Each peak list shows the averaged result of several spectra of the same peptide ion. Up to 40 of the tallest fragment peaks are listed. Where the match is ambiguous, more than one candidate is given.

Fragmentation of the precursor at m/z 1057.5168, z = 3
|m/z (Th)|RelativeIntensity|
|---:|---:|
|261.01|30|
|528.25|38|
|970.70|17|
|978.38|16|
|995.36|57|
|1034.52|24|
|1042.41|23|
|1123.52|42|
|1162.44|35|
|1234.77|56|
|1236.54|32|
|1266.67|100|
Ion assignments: y8+ 995.36; y9+ 1123.52; y10+ 1236.54; y23++ 1266.67; y26+++ 970.70; b2+ 261.01; b10+ 1034.52; b11+ 1162.44; y8-NH3+ 978.38
Best candidate: IM(ox)IHQPLGGAQGQETDLEIQANEM(ox)LHHK
How sure: 90%
Modified residues: oxidation on M2 and oxidation on M24
Molecular formula: C134H216N40O45S2
Matched intensity: 75%
Backbone bonds with an ion: 7 of 27

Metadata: The sample was sourced from Zea mays. How were the ions fragmented? By HCD. MS2 resolution: low (0.5 m/z tolerance).